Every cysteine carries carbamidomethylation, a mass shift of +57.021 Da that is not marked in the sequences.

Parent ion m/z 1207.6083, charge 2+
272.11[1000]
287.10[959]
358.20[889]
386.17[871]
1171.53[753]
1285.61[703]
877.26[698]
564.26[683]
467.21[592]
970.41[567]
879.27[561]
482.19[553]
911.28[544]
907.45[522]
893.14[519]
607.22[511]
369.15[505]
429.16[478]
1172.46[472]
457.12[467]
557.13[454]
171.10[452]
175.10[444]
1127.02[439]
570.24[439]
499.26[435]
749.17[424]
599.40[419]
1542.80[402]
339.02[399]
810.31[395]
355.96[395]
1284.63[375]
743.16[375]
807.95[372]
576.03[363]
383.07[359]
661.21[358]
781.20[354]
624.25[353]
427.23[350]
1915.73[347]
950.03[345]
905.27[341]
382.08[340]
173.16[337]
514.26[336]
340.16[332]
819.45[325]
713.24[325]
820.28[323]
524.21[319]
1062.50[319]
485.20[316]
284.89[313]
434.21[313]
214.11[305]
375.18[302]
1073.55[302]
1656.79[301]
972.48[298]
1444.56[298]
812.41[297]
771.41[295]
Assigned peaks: 287.10 b3; 358.20 a4; 386.17 b4; 1171.53 y9; 467.21 y3; 482.19 b5-NH3; 911.28 y7; 369.15 b4-NH3; 1172.46 y9 iso1; 175.10 y1; 570.24 b6; 499.26 b5; 810.31 y6; 1284.63 y10; 1915.73 y17; 173.16 b2; 1656.79 y14; 972.48 b10; 771.41 y13 2+
Shortlist:
#1 TANVIASTDVSAIIFTVEDYER | confident
Molecular formula: C106H168N26O38
Calculated monoisotopic mass: 2413.2013 Da
Error: +0.3 ppm
Neutral mass: 2413.202 Da

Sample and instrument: Source organism: Trichodesmium erythraeum IMS101. Conditions of this sample: strain: IMS101. The digest was prepared with trypsin. The mass spectrometer was Orbitrap Fusion. Fragment tolerance: 0.5 m/z.